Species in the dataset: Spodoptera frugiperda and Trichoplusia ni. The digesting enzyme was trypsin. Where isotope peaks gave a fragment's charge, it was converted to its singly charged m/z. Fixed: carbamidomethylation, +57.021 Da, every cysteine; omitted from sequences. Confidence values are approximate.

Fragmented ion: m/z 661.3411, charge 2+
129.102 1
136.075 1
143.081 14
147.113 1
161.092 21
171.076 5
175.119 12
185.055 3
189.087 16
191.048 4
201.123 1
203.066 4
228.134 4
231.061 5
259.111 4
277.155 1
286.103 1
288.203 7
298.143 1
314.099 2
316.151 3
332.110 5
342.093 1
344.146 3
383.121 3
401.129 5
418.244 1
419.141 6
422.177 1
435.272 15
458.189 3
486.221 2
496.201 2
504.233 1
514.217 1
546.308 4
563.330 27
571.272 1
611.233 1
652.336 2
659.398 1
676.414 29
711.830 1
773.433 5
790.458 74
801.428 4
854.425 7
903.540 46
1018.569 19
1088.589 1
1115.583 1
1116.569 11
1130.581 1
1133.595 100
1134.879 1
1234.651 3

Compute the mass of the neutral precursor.
1320.668 Da, where the mass equals 2 times (m/z − 1.00728).

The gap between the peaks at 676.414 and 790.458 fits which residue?
The two peaks differ by 114.044; this matches asparagine (N), residue mass 114.043.

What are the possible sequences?
1) STN[Deamidated]DINLQFLR, probability 0.99

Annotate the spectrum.
ion	m/z
a_2	161.09
b_2-H2O	171.08
y_1	175.12
b_2	189.09
internal N[Deamidated]D-CO	203.07
internal IN	228.13
internal N[Deamidated]D	231.06
b_3-H2O	286.10
y_2	288.20
internal TN[Deamidated]D-H2O	314.10
internal TN[Deamidated]D	332.11
internal N[Deamidated]DI	344.15
b_4-H2O	401.13
y_3-NH3	418.24
b_4	419.14
y_3	435.27
internal N[Deamidated]DIN	458.19
b_5-H2O	514.22
y_4-NH3	546.31
y_4	563.33
parent-H2O 2+	652.34
y_5	676.41
y_6-NH3	773.43
y_6	790.46
y_7	903.54
y_8	1018.57
y_9-H2O	1115.58
y_9-NH3	1116.57
y_9	1133.60
y_10	1234.65

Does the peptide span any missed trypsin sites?
The peptide contains none.